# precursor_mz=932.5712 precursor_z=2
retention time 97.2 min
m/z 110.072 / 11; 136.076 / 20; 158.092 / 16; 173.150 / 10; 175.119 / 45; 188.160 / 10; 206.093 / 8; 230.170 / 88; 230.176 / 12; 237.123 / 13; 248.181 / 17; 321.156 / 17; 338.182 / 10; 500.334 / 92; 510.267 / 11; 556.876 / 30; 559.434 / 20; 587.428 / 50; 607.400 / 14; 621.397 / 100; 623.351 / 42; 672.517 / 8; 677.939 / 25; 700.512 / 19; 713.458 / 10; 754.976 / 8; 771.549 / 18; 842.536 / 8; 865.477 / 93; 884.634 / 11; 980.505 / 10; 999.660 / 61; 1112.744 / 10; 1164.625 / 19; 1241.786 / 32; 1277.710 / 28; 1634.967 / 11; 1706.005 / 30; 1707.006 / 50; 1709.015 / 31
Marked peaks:
ion	m/z
immonium Y	136.076
y1-NH3	158.092
y1	175.119
whole tag	230.170
y2-NH3	321.156
y2	338.182
y4	510.267
b6++	556.876
a1	559.434
b1	587.428
b7++	621.397
y5	623.351
a2	672.517
b8++	677.939
b2	700.512
b9++	713.458
b10-H2O++	754.976
b3	771.549
y7	865.477
b4	884.634
y8	980.505
b5	999.660
b6	1112.744
y10	1164.625
b7	1241.786
y11	1277.710
Rank 1: [TMT6plex]-K[TMT6plex]LALDIEIATYR
Estimated probability: 0.98
PTMs: a TMT 6/10/11-plex tag on the N-terminus and a TMT 6/10/11-plex tag on K1; Matched intensity: 72%; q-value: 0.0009; Termini: one end was not made by the enzyme; Order not fixed by the main ion series: none

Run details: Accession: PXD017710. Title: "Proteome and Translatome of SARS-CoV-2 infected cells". The sample under study is from Homo sapiens. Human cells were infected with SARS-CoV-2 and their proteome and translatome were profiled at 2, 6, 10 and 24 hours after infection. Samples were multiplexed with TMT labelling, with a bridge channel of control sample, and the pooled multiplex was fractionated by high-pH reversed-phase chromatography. Digestion enzyme: trypsin. Recorded with HCD fragmentation (instrument: Q Exactive HF).